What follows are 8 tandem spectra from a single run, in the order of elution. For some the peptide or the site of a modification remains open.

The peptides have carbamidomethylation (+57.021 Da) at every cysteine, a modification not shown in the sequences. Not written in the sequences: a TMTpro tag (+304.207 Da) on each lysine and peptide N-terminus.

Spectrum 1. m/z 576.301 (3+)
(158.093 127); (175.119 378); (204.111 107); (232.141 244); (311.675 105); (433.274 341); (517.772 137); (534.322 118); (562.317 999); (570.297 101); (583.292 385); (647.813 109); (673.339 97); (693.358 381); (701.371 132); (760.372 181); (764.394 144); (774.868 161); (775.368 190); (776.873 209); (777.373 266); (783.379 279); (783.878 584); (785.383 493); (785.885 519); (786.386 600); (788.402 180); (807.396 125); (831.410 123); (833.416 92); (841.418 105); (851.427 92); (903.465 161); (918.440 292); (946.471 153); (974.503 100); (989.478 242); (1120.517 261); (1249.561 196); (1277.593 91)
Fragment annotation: 175.119 = y1; 232.141 = y2; 517.772 = y10²⁺; 583.292 = y11²⁺; 647.813 = y12²⁺; 433.274 = b1; 562.317 = b2; 693.358 = b3; 764.394 = b4; 851.427 = b5; 158.093 = y1-NH3; 701.371 = y6-NH3; 788.402 = y7-NH3; 946.471 = y9-NH3; 1277.593 = y12-NH3; 833.416 = b5-H2O; 534.322 = a2; 570.297 = p-H2O³⁺
Top candidate: QEMASASSSQR[Dimethyl]GR [more likely than not, 80%]

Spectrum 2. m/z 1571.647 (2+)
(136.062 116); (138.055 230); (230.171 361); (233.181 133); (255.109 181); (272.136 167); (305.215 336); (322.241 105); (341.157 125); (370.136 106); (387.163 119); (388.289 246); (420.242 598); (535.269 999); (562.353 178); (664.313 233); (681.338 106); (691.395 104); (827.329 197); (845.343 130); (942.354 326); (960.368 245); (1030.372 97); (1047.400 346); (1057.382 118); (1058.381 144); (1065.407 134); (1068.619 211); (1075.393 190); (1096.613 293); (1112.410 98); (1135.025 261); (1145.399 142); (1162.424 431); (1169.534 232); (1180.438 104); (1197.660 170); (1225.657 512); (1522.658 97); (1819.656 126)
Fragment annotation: 420.242 = b1; 535.269 = b2; 664.313 = b3; 1096.613 = b4; 1225.657 = b5; 1047.400 = y10-H3PO4; 1162.424 = y11-H3PO4; 1068.619 = a4; 1197.660 = a5; 387.163 = internal-DDR; 691.395 = internal-EKE; 305.215 = tag ion
Top candidate: DDEKEPEEGEDDRDS[Phospho]ANGEDDS selected as M+1 [highly likely, 90%]
Residues whose order the peaks leave open: P6-S22

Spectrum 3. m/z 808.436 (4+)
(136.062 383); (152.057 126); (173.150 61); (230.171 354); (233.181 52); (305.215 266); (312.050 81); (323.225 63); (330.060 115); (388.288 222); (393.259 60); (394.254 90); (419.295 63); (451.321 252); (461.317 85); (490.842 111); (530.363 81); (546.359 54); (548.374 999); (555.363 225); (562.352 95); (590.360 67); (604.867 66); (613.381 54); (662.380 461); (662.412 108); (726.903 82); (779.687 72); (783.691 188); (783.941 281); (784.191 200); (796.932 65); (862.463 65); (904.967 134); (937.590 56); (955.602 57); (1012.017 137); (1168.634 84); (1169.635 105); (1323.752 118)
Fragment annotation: 451.321 = y1; 548.374 = y2; 490.842 = y3²⁺; 555.363 = y4²⁺; 662.412 = y6²⁺; 461.317 = b1; 590.360 = b2; 604.867 = b5²⁺; 1323.752 = b6; 662.380 = b6²⁺; 726.903 = b7²⁺; 530.363 = y2-H2O; 546.359 = y4-H2O²⁺; 796.932 = b9-H3PO4²⁺; 904.967 = b11-H3PO4²⁺; 1012.017 = b13-H3PO4²⁺; 783.691 = p-H3PO4⁴⁺; 562.352 = internal-KE; 305.215 = tag ion; 783.941 = p-H3PO4⁴⁺ isotope; 784.191 = p-H3PO4⁴⁺ 2nd isotope
Top candidate: REGKEDEAS[Phospho]TDVDEKPK selected as M+1 [highly likely, 90%]; else REGKEDEAST[Phospho]DVDEKPK selected as M+1 [less likely, 5%]
The site of the modification is ambiguous.
Residues whose order the peaks leave open: G3-E5, A8-D11, V12-D13

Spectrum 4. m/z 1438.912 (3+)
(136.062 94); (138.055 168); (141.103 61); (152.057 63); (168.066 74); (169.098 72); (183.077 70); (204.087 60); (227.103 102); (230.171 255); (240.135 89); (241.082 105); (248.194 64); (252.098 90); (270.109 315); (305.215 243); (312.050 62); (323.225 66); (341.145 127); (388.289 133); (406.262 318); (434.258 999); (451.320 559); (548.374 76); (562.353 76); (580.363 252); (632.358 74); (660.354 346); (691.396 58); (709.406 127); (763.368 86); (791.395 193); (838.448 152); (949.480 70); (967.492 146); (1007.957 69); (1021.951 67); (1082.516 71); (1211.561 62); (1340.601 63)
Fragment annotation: 451.320 = y1; 580.363 = y2; 709.406 = y3; 838.448 = y4; 967.492 = y5; 1082.516 = y6; 1211.561 = y7; 1340.601 = y8; 434.258 = b1; 660.354 = b3; 791.395 = b4; 562.353 = y2-H2O; 691.396 = y3-H2O; 949.480 = y5-H2O; 763.368 = b11-H3PO4²⁺; 406.262 = a1; 632.358 = a3; 227.103 = internal-PE; 305.215 = tag ion
Top candidate: EPEMPGPREES[Phospho]EEEEEDDEDDDEEDEEEEK selected as M+2 [highly likely, 90%]
Residues whose order the peaks leave open: P2-E3, P5-D22

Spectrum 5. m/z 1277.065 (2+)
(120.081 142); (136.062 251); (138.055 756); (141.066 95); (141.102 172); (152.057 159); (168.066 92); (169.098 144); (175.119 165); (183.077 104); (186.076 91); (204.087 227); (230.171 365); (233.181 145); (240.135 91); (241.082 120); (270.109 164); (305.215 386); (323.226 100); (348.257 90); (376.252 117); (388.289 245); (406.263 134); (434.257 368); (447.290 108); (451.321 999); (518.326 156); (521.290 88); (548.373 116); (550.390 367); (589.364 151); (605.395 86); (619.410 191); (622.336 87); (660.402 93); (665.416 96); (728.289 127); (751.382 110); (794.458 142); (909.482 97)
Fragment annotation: 451.321 = y1; 550.390 = y2; 665.416 = y3; 794.458 = y4; 909.482 = y5; 434.257 = b1; 521.290 = b2; 622.336 = b3; 751.382 = b4; 406.263 = a1; 305.215 = tag ion
Top candidate: ESTES[Phospho]SNTT[Phospho]IEDEDVK selected as M+1 [less likely, 30%]; else ESTES[Phospho]SNT[Phospho]TIEDEDVK selected as M+1 [less likely, 25%]; else ESTES[Phospho]S[Phospho]NTTIEDEDVK selected as M+1 [less likely, 20%]; else ESTESS[Phospho]NTT[Phospho]IEDEDVK selected as M+1 [less likely, 10%]
The site of the modification is ambiguous.

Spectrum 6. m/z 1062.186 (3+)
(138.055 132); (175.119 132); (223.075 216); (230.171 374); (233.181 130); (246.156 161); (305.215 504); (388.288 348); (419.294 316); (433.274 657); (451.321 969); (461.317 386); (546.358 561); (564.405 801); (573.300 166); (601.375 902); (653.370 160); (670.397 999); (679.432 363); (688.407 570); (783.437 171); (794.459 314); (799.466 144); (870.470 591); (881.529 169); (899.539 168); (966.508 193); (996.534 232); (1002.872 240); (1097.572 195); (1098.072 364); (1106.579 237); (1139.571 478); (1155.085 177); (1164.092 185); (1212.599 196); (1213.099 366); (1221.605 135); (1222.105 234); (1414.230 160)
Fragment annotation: 451.321 = y1; 564.405 = y2; 679.432 = y3; 794.459 = y4; 966.508 = y6; 461.317 = b1; 601.375 = b3-H2O; 688.407 = b4-H3PO4; 305.215 = tag ion
Top candidate: RGTS[Phospho]PRPPEGGLGYS[Phospho]QLGDDDLK selected as M+1 [about even, 50%]; else RGTSPRPPEGGLGY[Phospho]S[Phospho]QLGDDDLK selected as M+1 [less likely, 15%]; else RGTS[Phospho]PRPPEGGLGY[Phospho]SQLGDDDLK selected as M+1 [less likely, 10%]; else RGT[Phospho]SPRPPEGGLGYS[Phospho]QLGDDDLK selected as M+1 [less likely, 5%]
The site of the modification is ambiguous.

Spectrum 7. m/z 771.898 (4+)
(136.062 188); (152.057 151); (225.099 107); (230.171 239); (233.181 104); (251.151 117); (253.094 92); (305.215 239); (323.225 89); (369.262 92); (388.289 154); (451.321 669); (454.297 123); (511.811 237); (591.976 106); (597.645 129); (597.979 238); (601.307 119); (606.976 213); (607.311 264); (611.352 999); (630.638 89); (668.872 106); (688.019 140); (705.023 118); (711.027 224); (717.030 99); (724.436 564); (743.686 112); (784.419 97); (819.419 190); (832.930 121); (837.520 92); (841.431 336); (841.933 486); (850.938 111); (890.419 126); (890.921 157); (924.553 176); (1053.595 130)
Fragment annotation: 451.321 = y1; 611.352 = y2; 724.436 = y3; 837.520 = y4; 924.553 = y5; 1053.595 = y6; 369.262 = b1²⁺; 890.419 = b10²⁺; 454.297 = b3-H3PO4²⁺; 511.811 = b4-H3PO4²⁺; 668.872 = b7-H3PO4²⁺; 841.431 = b10-H3PO4²⁺; 225.099 = internal-DH-CO; 251.151 = internal-HL; 253.094 = internal-DH; 305.215 = tag ion; 841.933 = b10-H3PO4²⁺ isotope; 890.921 = b10²⁺ isotope
Top candidate: KTS[Phospho]DANETEDHLESLICK selected as M+2 [more likely than not, 80%]; else KT[Phospho]SDANETEDHLESLICK selected as M+2 [less likely, 20%]
The site of the modification is ambiguous.

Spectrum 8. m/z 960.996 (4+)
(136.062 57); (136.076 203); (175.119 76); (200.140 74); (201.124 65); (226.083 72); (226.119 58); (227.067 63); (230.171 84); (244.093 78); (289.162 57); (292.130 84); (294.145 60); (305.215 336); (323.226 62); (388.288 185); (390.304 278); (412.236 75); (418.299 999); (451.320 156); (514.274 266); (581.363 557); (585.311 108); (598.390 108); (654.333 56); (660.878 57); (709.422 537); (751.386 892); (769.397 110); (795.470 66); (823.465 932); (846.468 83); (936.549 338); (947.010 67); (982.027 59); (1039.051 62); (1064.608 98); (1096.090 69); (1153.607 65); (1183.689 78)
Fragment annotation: 175.119 = y1; 289.162 = y3; 514.274 = y5; 585.311 = y6; 418.299 = b1; 581.363 = b2; 709.422 = b3; 823.465 = b4; 936.549 = b5; 1064.608 = b6; 654.333 = y7-H3PO4; 751.386 = y8-H3PO4; 1183.689 = y9-H3PO4; 660.878 = y10-H3PO4²⁺; 846.468 = y14-H3PO4²⁺; 982.027 = y17-H3PO4²⁺; 1096.090 = y19-H3PO4²⁺; 1153.607 = y20-H3PO4²⁺; 390.304 = a1; 795.470 = a4; 201.124 = internal-SL; 226.119 = internal-PQ; 244.093 = internal-QD; 292.130 = internal-YQ; 136.076 = immonium Y; 305.215 = tag ion
Top candidate: IYQNIQDGSLDLDAAESGVQHKPS[Phospho]APQGGR selected as M+1 [highly likely, 90%]
Residues whose order the peaks leave open: D7-S24, P26-Q27

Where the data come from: This one is from Mus musculus. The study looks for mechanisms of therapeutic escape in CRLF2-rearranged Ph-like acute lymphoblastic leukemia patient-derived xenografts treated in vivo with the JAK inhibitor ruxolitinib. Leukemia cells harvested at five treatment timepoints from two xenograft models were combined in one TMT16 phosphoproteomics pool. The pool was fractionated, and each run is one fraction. Cells were lysed, digested, desalted and labelled with TMT16, then pooled. The pool was separated by high-pH HPLC into 40 fractions concatenated to 20. Phosphopeptides were enriched with TiO2 and analysed on a Q Exactive HF. Experimental condition: run type: fraction series; material: leukemia cells from xenograft; health: CRLF2-rearranged Ph-like B-cell acute lymphoblastic leukemia; treatment: ruxolitinib in vivo; extract: TiO2 phosphopeptide enrichment; mixed channels: ruxolitinib 0, 3, 7, 28, 56 days in two xenograft models; fraction: 3. The protein sample was treated with trypsin for digestion. Spectra were recorded on Q Exactive HF using HCD fragmentation.